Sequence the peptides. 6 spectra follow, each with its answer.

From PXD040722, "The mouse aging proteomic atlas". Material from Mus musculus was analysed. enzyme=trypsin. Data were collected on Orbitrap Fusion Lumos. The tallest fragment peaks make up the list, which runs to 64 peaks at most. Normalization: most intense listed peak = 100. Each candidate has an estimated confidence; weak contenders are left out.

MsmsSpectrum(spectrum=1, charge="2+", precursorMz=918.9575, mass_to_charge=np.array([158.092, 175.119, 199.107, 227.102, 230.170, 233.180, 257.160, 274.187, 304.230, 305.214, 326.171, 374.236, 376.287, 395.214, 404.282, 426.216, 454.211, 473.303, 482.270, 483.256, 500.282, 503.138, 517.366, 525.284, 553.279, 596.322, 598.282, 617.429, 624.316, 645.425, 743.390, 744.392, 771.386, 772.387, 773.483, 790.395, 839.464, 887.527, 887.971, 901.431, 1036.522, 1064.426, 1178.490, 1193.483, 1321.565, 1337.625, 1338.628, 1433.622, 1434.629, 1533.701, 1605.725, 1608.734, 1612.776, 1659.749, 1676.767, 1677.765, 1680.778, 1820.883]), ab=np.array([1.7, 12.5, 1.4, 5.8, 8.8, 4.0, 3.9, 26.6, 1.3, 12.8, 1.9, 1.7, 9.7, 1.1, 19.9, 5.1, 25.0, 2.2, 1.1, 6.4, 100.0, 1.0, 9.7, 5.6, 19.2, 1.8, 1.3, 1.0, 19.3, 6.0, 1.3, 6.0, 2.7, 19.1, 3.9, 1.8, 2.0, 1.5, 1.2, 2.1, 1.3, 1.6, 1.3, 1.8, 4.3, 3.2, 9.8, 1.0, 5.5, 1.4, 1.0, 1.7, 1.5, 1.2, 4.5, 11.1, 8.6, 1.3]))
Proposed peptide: [+304.2071]-VIQQNC[+45.9877]WDPEVR, probability 90%
Taxon: Mus musculus
Labelled peaks:
175.119	y1
274.187	y2
500.282	y4
1064.426	y8
1433.622	y11
404.282	b1
517.366	b2
645.425	b3
773.483	b4
887.527	b5
1036.522	b6
1337.625	b8
158.092	y1-NH3
257.160	y2-NH3
482.270	y4-H2O
483.256	y4-NH3
598.282	y5-NH3
376.287	a1
617.429	a3
199.107	internal PE-CO
227.102	internal PE
326.171	internal PEV
305.214	tag ion

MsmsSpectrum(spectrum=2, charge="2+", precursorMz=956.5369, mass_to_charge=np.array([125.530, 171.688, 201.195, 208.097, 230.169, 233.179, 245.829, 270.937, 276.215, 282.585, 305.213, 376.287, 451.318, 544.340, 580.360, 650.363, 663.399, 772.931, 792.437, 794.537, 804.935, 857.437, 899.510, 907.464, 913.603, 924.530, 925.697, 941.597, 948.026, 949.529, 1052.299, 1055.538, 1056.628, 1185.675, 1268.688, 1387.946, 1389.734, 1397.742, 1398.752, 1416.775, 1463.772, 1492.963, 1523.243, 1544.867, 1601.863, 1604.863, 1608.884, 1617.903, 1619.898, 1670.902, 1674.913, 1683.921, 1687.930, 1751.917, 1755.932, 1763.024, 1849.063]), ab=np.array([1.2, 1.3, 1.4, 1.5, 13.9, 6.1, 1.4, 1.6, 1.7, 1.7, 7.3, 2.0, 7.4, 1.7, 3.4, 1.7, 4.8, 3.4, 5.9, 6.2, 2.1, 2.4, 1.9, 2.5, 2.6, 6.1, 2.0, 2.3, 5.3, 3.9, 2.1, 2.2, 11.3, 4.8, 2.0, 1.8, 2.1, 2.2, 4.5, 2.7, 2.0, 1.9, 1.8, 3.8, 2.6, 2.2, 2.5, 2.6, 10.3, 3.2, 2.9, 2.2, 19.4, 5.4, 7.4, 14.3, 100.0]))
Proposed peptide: (+304.21)-GK(+304.21)FDEM(+15.99)EK(+304.21), probability 90%
Explained intensity: 22% | Taxon: Mus musculus | Order taken from the database: G1-K2
Labelled peaks:
451.318	y1
580.360	y2
794.537	b2
941.597	b3
1056.628	b4
1185.675	b5
663.399	y3-CH4SO
792.437	y4-CH4SO
907.464	y5-CH4SO
1397.742	b7-CH4SO
913.603	a3
924.530	prec-CH4SO++
948.026	prec-NH3++
305.213	tag ion

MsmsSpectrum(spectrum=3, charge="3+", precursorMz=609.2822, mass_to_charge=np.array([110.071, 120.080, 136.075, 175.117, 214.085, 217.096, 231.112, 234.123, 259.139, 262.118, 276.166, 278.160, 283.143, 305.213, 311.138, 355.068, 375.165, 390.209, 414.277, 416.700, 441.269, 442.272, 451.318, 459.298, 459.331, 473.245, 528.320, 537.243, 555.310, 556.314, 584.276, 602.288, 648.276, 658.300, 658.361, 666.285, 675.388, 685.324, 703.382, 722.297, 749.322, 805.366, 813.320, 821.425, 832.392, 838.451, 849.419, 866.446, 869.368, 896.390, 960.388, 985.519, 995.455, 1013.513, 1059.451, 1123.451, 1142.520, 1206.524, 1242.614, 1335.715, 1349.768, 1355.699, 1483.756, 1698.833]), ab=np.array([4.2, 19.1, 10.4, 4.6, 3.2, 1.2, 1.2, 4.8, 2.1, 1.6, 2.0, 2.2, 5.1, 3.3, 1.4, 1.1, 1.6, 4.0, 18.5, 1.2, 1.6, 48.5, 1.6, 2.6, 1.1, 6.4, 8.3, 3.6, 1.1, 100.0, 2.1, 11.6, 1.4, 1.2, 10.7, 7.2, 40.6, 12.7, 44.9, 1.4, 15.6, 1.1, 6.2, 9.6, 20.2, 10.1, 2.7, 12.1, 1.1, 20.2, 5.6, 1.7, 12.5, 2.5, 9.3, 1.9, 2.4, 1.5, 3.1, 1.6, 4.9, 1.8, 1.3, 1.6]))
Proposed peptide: (+304.21)-HNFYFM(+15.99)EM(+15.99)NTR, probability 99%
Explained intensity: 80% | Taxon: Mus musculus | Order taken from the database: none
Labelled peaks:
175.117	y1
276.166	y2
390.209	y3
537.243	y4
666.285	y5
813.320	y6
960.388	y7
1123.451	y8
442.272	b1
556.314	b2
703.382	b3
866.446	b4
1013.513	b5
259.139	y2-NH3
473.245	y4-CH4SO
602.288	y5-CH4SO
648.276	y5-H2O
749.322	y6-CH4SO
896.390	y7-CH4SO
1059.451	y8-CH4SO
1206.524	y9-CH4SO
849.419	b4-NH3
414.277	a1
528.320	a2
675.388	a3
838.451	a4
985.519	a5
234.123	internal NF-CO
262.118	internal NF
283.143	internal FY-CO
311.138	internal FY
110.071	imm H
120.080	imm F
136.075	imm Y
305.213	tag ion

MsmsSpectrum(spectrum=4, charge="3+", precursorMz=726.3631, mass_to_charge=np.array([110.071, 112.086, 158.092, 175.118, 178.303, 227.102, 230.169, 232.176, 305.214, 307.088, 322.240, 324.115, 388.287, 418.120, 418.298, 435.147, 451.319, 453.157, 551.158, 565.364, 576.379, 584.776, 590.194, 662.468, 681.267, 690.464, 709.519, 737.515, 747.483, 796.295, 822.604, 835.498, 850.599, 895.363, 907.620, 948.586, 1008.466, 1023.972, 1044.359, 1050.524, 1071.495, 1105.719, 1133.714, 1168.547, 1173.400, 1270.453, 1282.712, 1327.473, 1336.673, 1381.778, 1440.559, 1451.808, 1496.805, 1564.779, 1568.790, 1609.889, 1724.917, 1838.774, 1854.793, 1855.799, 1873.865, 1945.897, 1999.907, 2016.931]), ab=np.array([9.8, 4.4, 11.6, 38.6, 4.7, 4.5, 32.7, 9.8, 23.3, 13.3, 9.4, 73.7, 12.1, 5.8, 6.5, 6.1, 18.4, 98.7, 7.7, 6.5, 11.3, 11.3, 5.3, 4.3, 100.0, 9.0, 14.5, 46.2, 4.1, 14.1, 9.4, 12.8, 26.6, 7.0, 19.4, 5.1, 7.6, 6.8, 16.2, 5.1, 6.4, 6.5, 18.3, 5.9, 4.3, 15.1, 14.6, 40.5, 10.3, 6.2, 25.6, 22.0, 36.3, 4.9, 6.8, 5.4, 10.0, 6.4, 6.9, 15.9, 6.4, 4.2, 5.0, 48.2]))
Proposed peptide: [+304.2071]-K[+304.2071]IGPEC[+45.9877]VDIDEC[+45.9877]R, probability 90%
Taxon: Mus musculus
Labelled peaks:
175.118	y1
324.115	y2
453.157	y3
681.267	y5
796.295	y6
895.363	y7
1044.359	y8
1173.400	y9
1270.453	y10
1327.473	y11
1440.559	y12
737.515	b1
850.599	b2
907.620	b3
1133.714	b5
1282.712	b6
1381.778	b7
1496.805	b8
1609.889	b9
1724.917	b10
158.092	y1-NH3
307.088	y2-NH3
435.147	y3-H2O
551.158	y4-NH3
709.519	a1
822.604	a2
1105.719	a5
227.102	internal PE
590.194	internal PEC[+45.9877]VD
112.086	imm R-NH3
305.214	tag ion

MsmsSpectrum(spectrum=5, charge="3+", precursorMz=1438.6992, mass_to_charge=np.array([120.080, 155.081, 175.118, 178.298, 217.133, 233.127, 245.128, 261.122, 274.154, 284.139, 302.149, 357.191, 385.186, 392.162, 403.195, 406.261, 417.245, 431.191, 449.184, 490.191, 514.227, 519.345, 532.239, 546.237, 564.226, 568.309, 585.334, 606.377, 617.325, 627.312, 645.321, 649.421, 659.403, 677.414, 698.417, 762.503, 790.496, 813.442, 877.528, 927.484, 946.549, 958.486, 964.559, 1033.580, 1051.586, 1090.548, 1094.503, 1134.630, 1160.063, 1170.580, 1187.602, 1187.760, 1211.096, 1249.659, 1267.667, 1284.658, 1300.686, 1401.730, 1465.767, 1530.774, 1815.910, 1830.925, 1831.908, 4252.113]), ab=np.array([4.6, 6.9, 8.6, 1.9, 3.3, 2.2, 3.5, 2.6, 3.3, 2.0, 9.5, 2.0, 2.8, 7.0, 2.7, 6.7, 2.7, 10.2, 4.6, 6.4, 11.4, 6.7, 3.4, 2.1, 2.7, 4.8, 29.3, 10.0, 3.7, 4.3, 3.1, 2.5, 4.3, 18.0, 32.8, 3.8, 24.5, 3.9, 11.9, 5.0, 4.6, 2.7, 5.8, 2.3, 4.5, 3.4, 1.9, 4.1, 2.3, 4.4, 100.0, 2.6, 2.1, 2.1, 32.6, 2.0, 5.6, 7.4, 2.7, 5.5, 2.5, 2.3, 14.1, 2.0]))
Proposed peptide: (+304.21)-TLSAISSSTDPTSYDGFGPFM(+15.99)PGFETIPYNDLPALER, probability 99%
Explained intensity: 89% | Taxon: Mus musculus | Order taken from the database: T9-D10, P11-T12, S13-M21, P22-F24, P33-A34, L35-E36
Labelled peaks:
175.118	y1
417.245	y3
585.334	y5
698.417	y6
813.442	y7
927.484	y8
1090.548	y9
1187.602	y10
1300.686	y11
1401.730	y12
1530.774	y13
1831.908	y16
406.261	b1
519.345	b2
606.377	b3
677.414	b4
790.496	b5
877.528	b6
964.559	b7
1051.586	b8
1267.667	b10
1465.767	b12
568.309	y5-NH3
1170.580	y10-NH3
659.403	b4-H2O
946.549	b7-H2O
1033.580	b8-H2O
1134.630	b9-H2O
1249.659	b10-H2O
649.421	a4
762.503	a5
155.081	internal GP
217.133	internal PF-CO
233.127	internal PY-CO
245.128	internal PF
261.122	internal PY
302.149	internal FGP
392.162	internal PFM(+15.99)
431.191	internal PGFE
449.184	internal GPFM(+15.99)
490.191	internal PYND
532.239	internal PGFET
546.237	internal PFM(+15.99)PG
564.226	internal PTSYD
645.321	internal PGFETI
120.080	imm F

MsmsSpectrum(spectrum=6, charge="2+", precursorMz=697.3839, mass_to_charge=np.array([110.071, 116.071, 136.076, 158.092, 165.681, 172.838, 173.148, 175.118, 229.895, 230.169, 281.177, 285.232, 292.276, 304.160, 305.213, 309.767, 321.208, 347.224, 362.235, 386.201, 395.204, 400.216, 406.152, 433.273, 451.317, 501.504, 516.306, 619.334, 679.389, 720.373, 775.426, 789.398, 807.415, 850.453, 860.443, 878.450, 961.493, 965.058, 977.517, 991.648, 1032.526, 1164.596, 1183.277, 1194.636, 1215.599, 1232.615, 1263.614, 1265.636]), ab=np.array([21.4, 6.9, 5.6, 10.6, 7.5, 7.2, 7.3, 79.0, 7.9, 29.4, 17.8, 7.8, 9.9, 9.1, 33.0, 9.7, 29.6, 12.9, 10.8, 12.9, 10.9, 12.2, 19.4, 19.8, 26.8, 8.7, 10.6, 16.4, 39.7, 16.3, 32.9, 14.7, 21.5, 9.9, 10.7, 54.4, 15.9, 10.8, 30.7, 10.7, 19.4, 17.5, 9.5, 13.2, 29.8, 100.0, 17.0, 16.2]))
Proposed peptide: (+304.21)-GAGETSAVLER, probability 99%
Explained intensity: 45% | Taxon: Mus musculus | Order taken from the database: G3-E4
Labelled peaks:
175.118	y1
304.160	y2
516.306	y4
775.426	y7
961.493	y9
1032.526	y10
362.235	b1
433.273	b2
619.334	b4
720.373	b5
807.415	b6
878.450	b7
977.517	b8
158.092	y1-NH3
400.216	y3-NH3
789.398	b6-H2O
860.443	b7-H2O
850.453	a7
305.213	tag ion